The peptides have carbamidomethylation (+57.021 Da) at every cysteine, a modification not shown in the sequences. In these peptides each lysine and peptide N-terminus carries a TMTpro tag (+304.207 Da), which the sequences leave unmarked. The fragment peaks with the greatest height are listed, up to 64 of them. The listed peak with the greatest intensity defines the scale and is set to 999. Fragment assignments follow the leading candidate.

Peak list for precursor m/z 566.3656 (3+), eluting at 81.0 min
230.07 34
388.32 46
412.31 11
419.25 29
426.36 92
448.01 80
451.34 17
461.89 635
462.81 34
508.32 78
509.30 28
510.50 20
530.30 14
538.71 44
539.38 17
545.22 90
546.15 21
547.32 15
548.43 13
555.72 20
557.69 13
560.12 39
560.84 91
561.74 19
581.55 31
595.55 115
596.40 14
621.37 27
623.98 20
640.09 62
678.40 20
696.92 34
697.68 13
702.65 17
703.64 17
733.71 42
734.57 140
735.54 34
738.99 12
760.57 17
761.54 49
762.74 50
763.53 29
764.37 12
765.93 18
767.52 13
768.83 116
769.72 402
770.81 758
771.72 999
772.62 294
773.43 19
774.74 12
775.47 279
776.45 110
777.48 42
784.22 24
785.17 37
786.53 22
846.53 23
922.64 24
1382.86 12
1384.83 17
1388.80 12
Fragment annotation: 508.32 = y2 +GK | 621.37 = y3 +L | 678.40 = y4 +G | 775.47 = y5 +P | 388.32 = y5(2+) | 846.53 = y6 +A | 640.09 = y7(2+) +K | 419.25 = b1 +N | 426.36 = b2(2+) +K | 922.64 = b3 +A | 461.89 = b3(2+) | 538.71 = b5(2+) +PG | 595.55 = b6(2+) +L | 509.30 = y2 13C | 776.45 = y5 13C
Best hit: NKAPGLGK
Chance of being right: 0.99
Mods: only the fixed ones | Calculated mass: 1696.0817 Da | Mass error: -4.0 ppm | Explained intensity: 29% | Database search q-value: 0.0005 | Taxon: Homo sapiens | Observed mass: 1696.075 Da | Stretches of unproven order: G7-K8

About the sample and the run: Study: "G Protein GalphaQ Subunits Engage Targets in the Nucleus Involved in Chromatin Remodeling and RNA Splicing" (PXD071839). Origin (species): Homo sapiens. Sample conditions: strain: HEK293A; material: cells; extract: streptavidin pulldown of biotinylated proteins; multiplexed conditions: Galphaq(Q209L)-TurboID, Galphaq(wild type)-TurboID, TurboID-CaaX control. Digest: trypsin. Recorded with CID fragmentation (instrument: Orbitrap Fusion). MS2 resolution: low (0.5 m/z tolerance).